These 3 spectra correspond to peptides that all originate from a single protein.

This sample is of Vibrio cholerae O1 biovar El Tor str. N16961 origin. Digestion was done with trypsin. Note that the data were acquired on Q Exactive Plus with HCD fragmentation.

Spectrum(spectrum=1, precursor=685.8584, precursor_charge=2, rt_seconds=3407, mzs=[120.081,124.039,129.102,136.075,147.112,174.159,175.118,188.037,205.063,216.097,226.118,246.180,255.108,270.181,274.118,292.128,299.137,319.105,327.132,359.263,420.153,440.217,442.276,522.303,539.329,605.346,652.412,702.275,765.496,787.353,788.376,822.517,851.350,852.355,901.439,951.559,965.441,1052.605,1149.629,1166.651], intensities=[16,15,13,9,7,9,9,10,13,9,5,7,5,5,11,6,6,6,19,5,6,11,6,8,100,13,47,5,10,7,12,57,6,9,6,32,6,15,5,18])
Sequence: GM[+15.9949]NTEGILPGPLR
ID confidence: 99%
Competing matches: nothing close
Marked peaks:
175.12  y1 +R
442.28  y4 +GPL
539.33  y5 +P
652.41  y6 +L
765.50  y7 +I
822.52  y8 +G
951.56  y9 +E
1052.61  y10 +T
1166.65  y11 +N
205.06  b2 +GM[+15.9949]
319.11  b3 +N
420.15  b4 +T
522.30  y5-NH3
1149.63  y11-NH3
255.11  b3-CH4SO
702.28  b7-NH3
216.10  int NT

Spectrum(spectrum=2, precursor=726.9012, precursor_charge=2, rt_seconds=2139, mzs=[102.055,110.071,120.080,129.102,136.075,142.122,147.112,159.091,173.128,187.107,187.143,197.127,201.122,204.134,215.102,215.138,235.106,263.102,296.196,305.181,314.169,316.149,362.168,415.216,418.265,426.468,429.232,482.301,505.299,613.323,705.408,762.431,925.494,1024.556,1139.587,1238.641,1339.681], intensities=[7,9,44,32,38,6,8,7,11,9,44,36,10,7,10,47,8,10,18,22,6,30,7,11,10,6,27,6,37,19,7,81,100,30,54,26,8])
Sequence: ITVDVYGSLSLTGK
ID confidence: 99%
Competing matches: nothing close
Marked peaks:
147.11  y1 +K
204.13  y2 +G
305.18  y3 +T
418.27  y4 +L
505.30  y5 +S
705.41  y7 +SL
762.43  y8 +G
925.49  y9 +Y
1024.56  y10 +V
1139.59  y11 +D
1238.64  y12 +V
215.14  b2 +IT
429.23  b4 +VD
129.10  y1-H2O
187.11  y2-NH3
197.13  b2-H2O
296.20  b3-H2O
187.14  a2
173.13  int TV-CO
201.12  int TV
215.10  int VD
314.17  int VDV
316.15  int TVD
415.22  int TVDV
136.08  immonium Y

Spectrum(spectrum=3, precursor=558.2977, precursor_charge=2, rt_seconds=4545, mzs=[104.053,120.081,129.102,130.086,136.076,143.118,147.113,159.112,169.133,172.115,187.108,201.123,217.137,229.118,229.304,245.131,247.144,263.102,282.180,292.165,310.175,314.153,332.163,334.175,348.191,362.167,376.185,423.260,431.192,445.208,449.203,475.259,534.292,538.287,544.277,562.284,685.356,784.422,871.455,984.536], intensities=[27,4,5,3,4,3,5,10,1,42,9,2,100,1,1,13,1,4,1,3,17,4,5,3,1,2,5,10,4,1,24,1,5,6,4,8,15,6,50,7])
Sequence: MISVFDIYK
ID confidence: 90%
Competing matches: nothing close
Marked peaks:
147.11  y1 +K
310.18  y2 +Y
423.26  y3 +I
538.29  y4 +D
685.36  y5 +F
784.42  y6 +V
871.46  y7 +S
984.54  y8 +I
245.13  b2 +MI
332.16  b3 +S
129.10  y1-H2O
130.09  y1-NH3
292.17  y2-H2O
334.18  y5-H2O^2
314.15  b3-H2O
217.14  a2
159.11  int SV-CO
187.11  int SV
201.12  int IS
229.12  int DI
247.14  int VF
263.10  int FD
376.19  int FDI
449.20  int SVFD
104.05  immonium M
120.08  immonium F
136.08  immonium Y

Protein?
L-serine dehydratase (VC_1300, Q9KSF6).

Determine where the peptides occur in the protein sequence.
MISVFDIYK (1-9), ITVDVYGSLSLTGK (45-58), GMNTEGILPGPLR (223-235).

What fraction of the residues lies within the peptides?
Covered residues: 36/453 (8%).